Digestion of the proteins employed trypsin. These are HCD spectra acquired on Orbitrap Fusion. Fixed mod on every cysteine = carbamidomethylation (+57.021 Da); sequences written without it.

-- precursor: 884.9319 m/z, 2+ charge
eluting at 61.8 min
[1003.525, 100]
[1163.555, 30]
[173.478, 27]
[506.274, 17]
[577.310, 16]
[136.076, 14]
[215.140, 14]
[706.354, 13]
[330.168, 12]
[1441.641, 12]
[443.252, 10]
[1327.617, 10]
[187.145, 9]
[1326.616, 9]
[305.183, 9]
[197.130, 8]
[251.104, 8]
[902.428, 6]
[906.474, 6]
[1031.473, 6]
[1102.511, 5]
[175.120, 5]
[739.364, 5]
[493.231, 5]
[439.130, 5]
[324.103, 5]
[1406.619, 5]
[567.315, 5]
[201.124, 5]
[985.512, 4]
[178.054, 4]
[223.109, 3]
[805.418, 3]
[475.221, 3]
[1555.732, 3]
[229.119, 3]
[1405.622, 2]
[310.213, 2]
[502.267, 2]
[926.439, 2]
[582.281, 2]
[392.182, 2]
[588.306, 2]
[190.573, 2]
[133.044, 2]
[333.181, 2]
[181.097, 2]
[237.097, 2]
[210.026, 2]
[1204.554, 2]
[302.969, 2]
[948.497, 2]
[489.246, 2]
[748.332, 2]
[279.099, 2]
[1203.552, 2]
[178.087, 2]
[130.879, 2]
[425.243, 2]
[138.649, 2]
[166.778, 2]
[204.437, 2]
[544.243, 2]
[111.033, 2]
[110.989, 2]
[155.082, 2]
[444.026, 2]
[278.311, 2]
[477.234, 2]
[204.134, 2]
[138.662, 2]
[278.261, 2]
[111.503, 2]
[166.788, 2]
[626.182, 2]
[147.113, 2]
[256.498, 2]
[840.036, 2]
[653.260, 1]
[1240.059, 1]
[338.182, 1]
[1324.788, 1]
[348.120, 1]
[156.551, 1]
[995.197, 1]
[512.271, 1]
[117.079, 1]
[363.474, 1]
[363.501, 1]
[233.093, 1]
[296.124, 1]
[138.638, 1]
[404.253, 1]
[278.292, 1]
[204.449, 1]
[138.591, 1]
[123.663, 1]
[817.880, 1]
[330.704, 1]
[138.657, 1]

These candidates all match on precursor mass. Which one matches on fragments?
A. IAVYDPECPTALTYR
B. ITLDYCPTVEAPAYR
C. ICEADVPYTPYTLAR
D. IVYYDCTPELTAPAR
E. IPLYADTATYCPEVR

B fits best.

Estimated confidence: firm
Peak annotations:
- 1003.525: y9
- 1163.555: y10
- 506.274: y4
- 577.310: y5
- 136.076: imm Y
- 215.140: b2
- 706.354: y6
- 330.168: internal-TLD
- 1441.641: y12
- 443.252: b4
- 1327.617: y11 isotope
- 187.145: a2
- 1326.616: y11
- 197.130: b2-18
- 251.104: internal-DY-28
- 906.474: y8
- 175.120: y1
- 493.231: internal-TLDY
- 439.130: internal-DYC
- 324.103: internal-YC
- 201.124: internal-TV
- 985.512: y9-18
- 805.418: y7
- 229.119: internal-LD
- 310.213: b3-18
- 502.267: y9^2+
- 582.281: y10^2+
- 392.182: internal-LDY
- 588.306: b5-18
- 133.044: imm C(cam)
- 489.246: y4-17
- 748.332: b6-18
- 279.099: internal-DY
- 425.243: b4-18
- 338.182: y2